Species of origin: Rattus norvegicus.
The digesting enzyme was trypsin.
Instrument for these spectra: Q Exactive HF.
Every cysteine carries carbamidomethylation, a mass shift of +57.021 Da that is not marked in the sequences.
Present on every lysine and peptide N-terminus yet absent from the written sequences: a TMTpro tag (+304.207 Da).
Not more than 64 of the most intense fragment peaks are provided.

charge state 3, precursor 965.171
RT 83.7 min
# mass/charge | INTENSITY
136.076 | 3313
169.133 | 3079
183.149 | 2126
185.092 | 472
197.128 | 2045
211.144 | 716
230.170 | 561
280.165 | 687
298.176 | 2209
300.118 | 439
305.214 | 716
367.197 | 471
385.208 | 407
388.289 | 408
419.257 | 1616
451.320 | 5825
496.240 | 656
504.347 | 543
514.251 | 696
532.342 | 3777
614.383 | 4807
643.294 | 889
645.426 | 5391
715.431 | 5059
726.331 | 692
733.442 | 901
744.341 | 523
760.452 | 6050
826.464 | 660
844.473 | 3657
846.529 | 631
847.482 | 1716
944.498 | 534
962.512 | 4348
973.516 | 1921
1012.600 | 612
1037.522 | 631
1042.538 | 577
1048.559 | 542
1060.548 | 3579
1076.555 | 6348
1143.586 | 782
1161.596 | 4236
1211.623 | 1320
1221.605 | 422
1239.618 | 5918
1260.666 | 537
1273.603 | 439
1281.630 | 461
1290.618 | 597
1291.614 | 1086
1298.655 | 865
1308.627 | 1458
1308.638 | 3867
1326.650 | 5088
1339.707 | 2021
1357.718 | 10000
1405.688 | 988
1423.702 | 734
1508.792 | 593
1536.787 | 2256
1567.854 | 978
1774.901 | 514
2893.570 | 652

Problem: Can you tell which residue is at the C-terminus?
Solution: That is lysine (K).

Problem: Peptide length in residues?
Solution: 20 amino acid residues.

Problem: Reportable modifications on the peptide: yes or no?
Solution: No, none to report.

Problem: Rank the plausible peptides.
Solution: NILDSDNYSPIPVTSEETYK, probability 99%

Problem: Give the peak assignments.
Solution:
ion	m/z
immonium Y	136.076
internal PV-28	169.133
internal PI-28	183.149
internal SP	185.092
internal PV	197.128
internal PI	211.144
internal SPI-18	280.165
internal SPI	298.176
tag ion	305.214
internal PVTS	385.208
b1	419.257
y1	451.320
a2	504.347
internal PVTSE	514.251
b2	532.342
y2	614.383
internal PVTSEE	643.294
b3	645.426
y3	715.431
b4	760.452
y4-18	826.464
y4	844.473
b5	847.482
b6-18	944.498
b6	962.512
y5	973.516
y6-18	1042.538
a7	1048.559
y6	1060.548
b7	1076.555
y7-18	1143.586
y7	1161.596
a8	1211.623
b8-18	1221.605
b8	1239.618
y8	1260.666
a9	1298.655
b9-18	1308.638
b9	1326.650
y9-18	1339.707
y9	1357.718
b10-18	1405.688
b10	1423.702
a11	1508.792
b11	1536.787
y11	1567.854

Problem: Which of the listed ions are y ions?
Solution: y1, y2, y3, y4, y5, y6, y7, y8, y9 and y11.